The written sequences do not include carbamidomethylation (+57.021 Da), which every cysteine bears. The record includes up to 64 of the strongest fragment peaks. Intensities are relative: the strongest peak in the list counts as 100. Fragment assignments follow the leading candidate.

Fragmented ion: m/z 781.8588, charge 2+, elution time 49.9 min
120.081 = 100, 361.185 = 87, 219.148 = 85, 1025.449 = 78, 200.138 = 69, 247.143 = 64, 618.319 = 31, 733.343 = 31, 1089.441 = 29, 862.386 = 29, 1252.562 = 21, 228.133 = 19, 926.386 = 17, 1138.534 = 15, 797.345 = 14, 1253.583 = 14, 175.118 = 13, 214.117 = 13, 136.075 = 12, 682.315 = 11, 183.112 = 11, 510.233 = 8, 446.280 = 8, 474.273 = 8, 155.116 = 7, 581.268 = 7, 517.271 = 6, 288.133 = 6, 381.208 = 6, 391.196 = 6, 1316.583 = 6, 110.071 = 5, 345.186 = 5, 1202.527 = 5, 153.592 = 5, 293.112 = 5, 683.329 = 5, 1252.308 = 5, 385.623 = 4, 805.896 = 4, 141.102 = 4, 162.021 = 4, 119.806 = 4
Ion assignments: {"175.118": "y(1) +R", "510.233": "y(4) +TSM[+15.9949]", "581.268": "y(5) +A", "682.315": "y(6) +T", "797.345": "y(7) +D", "926.386": "y(8) +E", "1089.441": "y(9) +Y", "1202.527": "y(10) +I", "1316.583": "y(11) +N", "247.143": "b(2) +FV", "361.185": "b(3) +N", "474.273": "b(4) +I", "345.186": "y(3)-CH4SO", "517.271": "y(5)-CH4SO", "618.319": "y(6)-CH4SO", "733.343": "y(7)-CH4SO", "862.386": "y(8)-CH4SO", "1025.449": "y(9)-CH4SO", "1138.534": "y(10)-CH4SO", "219.148": "a(2)", "200.138": "int. NI-CO", "214.117": "int. VN", "228.133": "int. NI", "293.112": "int. YE", "391.196": "int. NIY", "120.081": "imm F", "136.075": "imm Y"}
Candidates, best first: {"FVNIYEDTATSM[+15.9949]R": "99%"}
Mods: oxidation on M12 | Formula: C67H103N17O24S | Matched intensity: 87% | Cleavages seen: 9 of 12 | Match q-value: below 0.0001 | Order not shown by the fragments: F1-V2, T10-M12

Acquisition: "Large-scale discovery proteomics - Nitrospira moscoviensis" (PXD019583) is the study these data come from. Sample organism: Nitrospira moscoviensis. The sample: run type: fraction series; strain: M-1; genome: NZ_CP011801.1; material: cells; medium: NOB mineral salts medium with nitrite; setting: membrane bioreactor, steady state; extract: soluble protein fraction, high pH reversed-phase fractionated; fraction: high pH fraction 8. Proteins were digested with trypsin. Spectrometer: Q Exactive.